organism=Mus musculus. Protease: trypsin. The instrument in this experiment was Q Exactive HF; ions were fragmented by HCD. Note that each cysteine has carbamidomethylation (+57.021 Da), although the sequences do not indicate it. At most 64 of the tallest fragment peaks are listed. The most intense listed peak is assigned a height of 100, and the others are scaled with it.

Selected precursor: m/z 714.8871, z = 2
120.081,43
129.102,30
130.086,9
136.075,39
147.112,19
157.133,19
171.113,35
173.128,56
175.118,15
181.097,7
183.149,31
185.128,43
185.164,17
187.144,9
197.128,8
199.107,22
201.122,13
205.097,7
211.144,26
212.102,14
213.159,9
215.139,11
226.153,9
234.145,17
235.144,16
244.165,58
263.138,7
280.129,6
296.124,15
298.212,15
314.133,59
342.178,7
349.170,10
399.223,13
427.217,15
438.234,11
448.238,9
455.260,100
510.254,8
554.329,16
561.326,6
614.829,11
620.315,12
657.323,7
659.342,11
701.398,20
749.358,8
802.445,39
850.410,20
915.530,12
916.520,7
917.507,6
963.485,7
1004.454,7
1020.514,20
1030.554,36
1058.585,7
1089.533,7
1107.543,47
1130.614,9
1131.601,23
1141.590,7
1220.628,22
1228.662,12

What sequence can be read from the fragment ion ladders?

The precursor appears at m/z 714.8871 with charge 2+; its neutral mass is 1427.760 Da.

y-ion series, C-terminus onward, starting at 19.018 (water plus a proton):
y1 147.112: +128.094 = K
y2 244.165: +97.053 = P
y4 455.260: +211.095 = a gap that fits N + P (order open)
y5 554.329: +99.069 = V
y6 701.398: +147.069 = F
y7 802.445: +101.047 = T
y8 915.530: +113.085 = L/I
y9 1030.554: +115.024 = D
y10 1131.601: +101.047 = T
y11 1228.662: +97.061 = P
End of the y ladder to MH+: 200.10 = a gap that fits L/I + S, or T + V (order open)

We read the b series from the N-terminus, starting from a proton (1.007):
b2 201.122: +200.115 = a gap that fits L/I + S, or T + V (order open)
b4 399.223: +198.101 = a gap that fits P + T (order open)

Combined: (200.115 Da)PTDLTFV(211.095 Da)PK. These steps give only the mass of each gap. L stands for leucine or isoleucine, which have the same mass.

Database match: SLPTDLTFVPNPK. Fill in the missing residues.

200.115 = SL (calculated 200.116)
211.095 = PN (calculated 211.096)
Peptide mass: 1427.766 Da (calculated).

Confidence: high, 99%
Fragment ions: 455.260 is y4, 314.133 is int(PTD), 244.165 is y2, 173.128 is a2, 120.081 is immonium F, 802.445 is y7, 1030.554 is y9, 129.102 is y1-H2O, 1131.601 is y10, 701.398 is y6, 147.112 is y1, 554.329 is y5, 427.217 is int(LPTD), 296.124 is int(PTD-H2O), 399.223 is b4, 201.122 is b2, 915.530 is y8, 1228.662 is y11, 438.234 is y4-NH3, 614.829 is y11(2+), 226.153 is y2-H2O, 130.086 is y1-NH3
Further peaks fit a co-eluting peptide: LPLSGLTEGVGMTR/2 at m/z 715.88, with 175.118 is y1, 211.144 is b2, 620.315 is y6, 749.358 is y7, 850.410 is y8, 963.485 is y9, 1020.514 is y10, 1107.543 is y11, 1220.628 is y12